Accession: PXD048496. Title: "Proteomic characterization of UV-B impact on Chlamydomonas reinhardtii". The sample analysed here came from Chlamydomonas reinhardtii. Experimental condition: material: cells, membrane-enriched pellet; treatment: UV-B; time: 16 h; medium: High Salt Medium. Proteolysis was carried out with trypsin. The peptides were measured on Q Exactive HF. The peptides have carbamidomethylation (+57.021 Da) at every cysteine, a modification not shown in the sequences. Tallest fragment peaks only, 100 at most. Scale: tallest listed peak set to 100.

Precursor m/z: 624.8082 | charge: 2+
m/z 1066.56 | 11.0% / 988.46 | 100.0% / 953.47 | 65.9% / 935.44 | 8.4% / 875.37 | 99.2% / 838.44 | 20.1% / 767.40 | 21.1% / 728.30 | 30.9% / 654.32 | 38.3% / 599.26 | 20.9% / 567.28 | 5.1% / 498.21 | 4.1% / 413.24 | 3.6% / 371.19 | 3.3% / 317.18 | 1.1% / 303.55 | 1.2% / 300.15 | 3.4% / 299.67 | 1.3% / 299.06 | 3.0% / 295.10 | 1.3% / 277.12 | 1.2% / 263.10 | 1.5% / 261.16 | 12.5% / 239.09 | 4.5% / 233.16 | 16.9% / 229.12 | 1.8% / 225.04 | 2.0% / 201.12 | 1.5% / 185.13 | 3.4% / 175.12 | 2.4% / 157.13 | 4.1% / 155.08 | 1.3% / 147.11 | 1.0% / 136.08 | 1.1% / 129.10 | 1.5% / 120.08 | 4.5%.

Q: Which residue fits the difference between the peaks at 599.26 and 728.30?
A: Gap: 129.04 | Match: glutamate (E) | Residue mass: 129.04

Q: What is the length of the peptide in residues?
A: It has 9 residues.

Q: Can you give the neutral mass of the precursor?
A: 1247.602 Da, found by subtracting 1.00728 from the m/z and multiplying the difference by 2.

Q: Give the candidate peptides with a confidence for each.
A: LFIFETYCR (99%)

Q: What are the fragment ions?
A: y1 at 175.12, y3 at 498.21, y4 at 599.26, y5 at 728.30, y6 at 875.37, y7 at 988.46, b2 at 261.16, a2 at 233.16, int(FE) at 277.12, Imm-F at 120.08, Imm-Y at 136.08

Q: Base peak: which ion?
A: m/z 988.46 corresponds to y7, i.e. the last 7 residues (IFETYCR), charge 1+.

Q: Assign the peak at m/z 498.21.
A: Peak m/z 498.21 -> y3: the last 3 residues (YCR), charge 1+.

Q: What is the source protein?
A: Eukaryotic translation initiation factor 3 subunit E (CHLRE_12g498100v5, A8JGK5), residues 338 to 346.